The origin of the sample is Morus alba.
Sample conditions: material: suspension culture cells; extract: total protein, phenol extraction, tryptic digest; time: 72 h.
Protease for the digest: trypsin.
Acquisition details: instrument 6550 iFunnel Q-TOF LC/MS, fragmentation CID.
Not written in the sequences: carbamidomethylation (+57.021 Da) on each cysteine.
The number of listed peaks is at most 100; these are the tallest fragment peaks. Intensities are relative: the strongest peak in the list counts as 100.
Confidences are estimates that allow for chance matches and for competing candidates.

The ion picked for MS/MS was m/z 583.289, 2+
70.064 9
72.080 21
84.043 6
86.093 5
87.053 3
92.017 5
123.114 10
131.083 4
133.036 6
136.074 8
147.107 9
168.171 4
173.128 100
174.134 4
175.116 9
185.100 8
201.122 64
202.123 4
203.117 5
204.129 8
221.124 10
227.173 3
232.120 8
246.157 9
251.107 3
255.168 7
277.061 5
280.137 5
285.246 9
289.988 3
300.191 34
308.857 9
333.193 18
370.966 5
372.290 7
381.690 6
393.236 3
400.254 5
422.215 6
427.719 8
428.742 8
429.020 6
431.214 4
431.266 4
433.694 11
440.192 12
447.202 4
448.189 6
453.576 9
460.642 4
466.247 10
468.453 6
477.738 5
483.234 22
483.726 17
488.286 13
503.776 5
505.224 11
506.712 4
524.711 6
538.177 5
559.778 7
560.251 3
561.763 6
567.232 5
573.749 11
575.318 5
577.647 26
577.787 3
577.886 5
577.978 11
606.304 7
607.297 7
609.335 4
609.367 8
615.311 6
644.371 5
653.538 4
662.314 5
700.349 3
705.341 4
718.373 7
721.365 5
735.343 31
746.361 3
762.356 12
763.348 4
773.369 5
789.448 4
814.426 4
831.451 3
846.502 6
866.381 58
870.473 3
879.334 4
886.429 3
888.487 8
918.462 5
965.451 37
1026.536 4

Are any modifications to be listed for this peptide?
No reportable modification.

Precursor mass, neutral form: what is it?
The m/z less the proton mass (1.00728), all multiplied by 2, is 1164.563 Da.

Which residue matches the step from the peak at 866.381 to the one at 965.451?
The spacing comes out at 99.070. That corresponds to valine (V), residue mass 99.068.

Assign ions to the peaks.
- 175.12: y1
- 246.16: y2
- 333.19: y3
- 606.30: y5
- 735.34: y6
- 866.38: y7
- 433.69: y7(2+)
- 965.45: y8
- 483.23: y8(2+)
- 201.12: b2
- 300.19: b3
- 173.13: a2
- 72.08: imm. V
- 84.04: imm. E-18
- 86.09: imm. L/I
- 174.13: a2 isotope

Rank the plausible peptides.
SIVMECLSAR (99%)

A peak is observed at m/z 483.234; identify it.
The peak at m/z 483.234 is y8(2+): the last 8 residues (VMECLSAR), charge 2+.